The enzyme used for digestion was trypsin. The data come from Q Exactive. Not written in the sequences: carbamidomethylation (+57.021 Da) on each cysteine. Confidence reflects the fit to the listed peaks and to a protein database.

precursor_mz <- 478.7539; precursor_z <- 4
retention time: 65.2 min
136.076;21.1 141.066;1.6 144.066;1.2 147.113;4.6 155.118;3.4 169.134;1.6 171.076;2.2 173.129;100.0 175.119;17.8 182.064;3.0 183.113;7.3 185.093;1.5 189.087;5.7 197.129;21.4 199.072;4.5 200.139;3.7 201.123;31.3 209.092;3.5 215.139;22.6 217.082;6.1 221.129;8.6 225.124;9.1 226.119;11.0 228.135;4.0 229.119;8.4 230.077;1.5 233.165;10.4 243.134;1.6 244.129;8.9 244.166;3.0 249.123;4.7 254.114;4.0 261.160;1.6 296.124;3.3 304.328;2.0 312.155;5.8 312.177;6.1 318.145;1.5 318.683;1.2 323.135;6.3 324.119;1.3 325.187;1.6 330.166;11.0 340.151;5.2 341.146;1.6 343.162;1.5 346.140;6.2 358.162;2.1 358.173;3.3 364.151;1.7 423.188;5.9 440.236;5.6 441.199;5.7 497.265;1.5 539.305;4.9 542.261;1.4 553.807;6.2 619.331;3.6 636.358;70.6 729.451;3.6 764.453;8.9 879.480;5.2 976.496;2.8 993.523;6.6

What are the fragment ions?
mz,ion
169.13,int. PV-CO
173.13,a2
175.12,y1
183.11,b2-H2O
189.09,int. DT-CO
197.13,int. PV
199.07,int. DT-H2O
200.14,int. LN-CO
201.12,b2
215.14,int. EL-CO
217.08,int. DT
221.13,int. TF-CO
225.12,int. EL-H2O
228.14,int. LN
229.12,int. VE
230.08,int. ND
233.17,int. FL-CO
243.13,int. EL
244.13,int. DK
249.12,int. TF
261.16,int. FL
312.16,b3-H2O
312.18,y2
318.68,y5^2
325.19,int. PVQ
330.17,b3
340.15,int. ELD-H2O
343.16,int. LND
346.14,int. DTF-H2O
358.16,int. ELD
358.17,int. NDK
364.15,int. DTF
440.24,y3
497.27,y8^2
539.31,y4
553.81,y9^2
619.33,y5-NH3
636.36,y5
764.45,y6
879.48,y7
976.50,y8-NH3
993.52,y8

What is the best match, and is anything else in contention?
1. TVELDTFLNDKPVQHR (very strong, 99%)

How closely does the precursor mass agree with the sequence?
Taking 478.7535 as the calculated m/z, the error equals +0.8 ppm.